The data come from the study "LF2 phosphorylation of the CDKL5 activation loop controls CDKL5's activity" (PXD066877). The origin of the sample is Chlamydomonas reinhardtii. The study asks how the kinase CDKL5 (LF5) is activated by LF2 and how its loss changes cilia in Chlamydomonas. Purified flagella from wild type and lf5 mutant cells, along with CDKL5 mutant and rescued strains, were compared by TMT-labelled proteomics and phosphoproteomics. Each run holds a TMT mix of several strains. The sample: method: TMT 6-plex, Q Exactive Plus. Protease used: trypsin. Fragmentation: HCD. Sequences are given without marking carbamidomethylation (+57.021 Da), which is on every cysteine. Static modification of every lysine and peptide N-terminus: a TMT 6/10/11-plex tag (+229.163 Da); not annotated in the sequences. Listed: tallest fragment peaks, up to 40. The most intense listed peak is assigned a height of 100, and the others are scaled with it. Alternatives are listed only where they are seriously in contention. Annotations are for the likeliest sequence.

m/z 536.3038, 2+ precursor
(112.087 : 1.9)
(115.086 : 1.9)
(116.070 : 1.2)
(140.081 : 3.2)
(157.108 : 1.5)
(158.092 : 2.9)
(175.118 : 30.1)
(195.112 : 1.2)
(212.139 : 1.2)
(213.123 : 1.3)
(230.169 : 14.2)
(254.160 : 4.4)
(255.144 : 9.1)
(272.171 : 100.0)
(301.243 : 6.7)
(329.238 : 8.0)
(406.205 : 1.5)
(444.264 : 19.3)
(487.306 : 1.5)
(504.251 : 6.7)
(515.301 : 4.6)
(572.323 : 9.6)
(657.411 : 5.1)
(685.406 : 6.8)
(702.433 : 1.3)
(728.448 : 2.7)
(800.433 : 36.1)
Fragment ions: {"175.118": "y1+ +R", "272.171": "y2+ +P", "329.238": "b1+ +V", "444.264": "b2+ +D", "515.301": "b3+ +A", "572.323": "b4+ +G", "685.406": "b5+ +L", "800.433": "b6+ +D", "157.108": "y1-H2O+", "158.092": "y1-NH3+", "254.160": "y2-H2O+", "255.144": "y2-NH3+", "301.243": "a1+", "487.306": "a3+", "657.411": "a5+", "112.087": "immonium R-NH3", "230.169": "cleaved tag"}
Likeliest peptide: VDAGLDPR
Confidence: firm, 99%
Mods: only the fixed ones; Molecular formula: C43[13C]4H79N12[15N]O15; Explained intensity: 92%; Backbone bonds with an ion: 7 of 7; From protein: AAA+ ATPase domain-containing protein (CHLRE_17g747247v5, A0A2K3CS49); Residues: 1811-1818; Species: Chlamydomonas reinhardtii; Stretches of unproven order: none